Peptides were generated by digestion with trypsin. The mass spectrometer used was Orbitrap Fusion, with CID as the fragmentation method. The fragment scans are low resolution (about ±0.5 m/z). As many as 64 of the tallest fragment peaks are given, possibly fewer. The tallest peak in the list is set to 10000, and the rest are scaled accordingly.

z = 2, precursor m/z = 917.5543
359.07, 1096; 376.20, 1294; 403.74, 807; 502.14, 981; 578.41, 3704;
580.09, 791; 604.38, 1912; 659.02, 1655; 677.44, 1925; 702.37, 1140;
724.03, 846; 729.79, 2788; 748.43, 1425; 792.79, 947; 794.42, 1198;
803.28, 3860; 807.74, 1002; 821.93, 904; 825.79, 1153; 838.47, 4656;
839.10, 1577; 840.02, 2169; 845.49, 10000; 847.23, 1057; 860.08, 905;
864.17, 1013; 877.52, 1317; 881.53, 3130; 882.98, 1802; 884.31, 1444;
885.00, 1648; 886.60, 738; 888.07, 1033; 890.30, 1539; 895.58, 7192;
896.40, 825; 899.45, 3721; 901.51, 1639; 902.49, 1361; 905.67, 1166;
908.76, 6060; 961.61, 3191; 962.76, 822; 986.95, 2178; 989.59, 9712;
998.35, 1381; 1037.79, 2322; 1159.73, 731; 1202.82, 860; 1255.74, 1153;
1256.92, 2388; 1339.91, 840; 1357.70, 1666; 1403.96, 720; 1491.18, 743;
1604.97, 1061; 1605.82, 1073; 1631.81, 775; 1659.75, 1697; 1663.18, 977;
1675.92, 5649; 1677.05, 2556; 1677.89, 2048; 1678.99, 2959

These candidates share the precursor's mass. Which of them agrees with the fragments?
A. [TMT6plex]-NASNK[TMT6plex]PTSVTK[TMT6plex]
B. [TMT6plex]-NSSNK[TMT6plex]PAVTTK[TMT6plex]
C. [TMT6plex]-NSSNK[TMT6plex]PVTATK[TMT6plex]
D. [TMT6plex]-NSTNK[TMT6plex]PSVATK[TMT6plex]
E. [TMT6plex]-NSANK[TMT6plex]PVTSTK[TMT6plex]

B. The b and y ion matches total 5 for A, 14 for B, 11 for C, 7 for D and 7 for E.

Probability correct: 0.99
Fragment matches: 376.20 (y1), 578.41 (y3), 604.38 (a4), 659.02 (y8^2), 677.44 (y4), 702.37 (y9^2), 748.43 (y5), 845.49 (y6), 908.76 (precursor-18^2), 961.61 (a5), 989.59 (b5), 1202.82 (y7), 1357.70 (b9), 1403.96 (y9)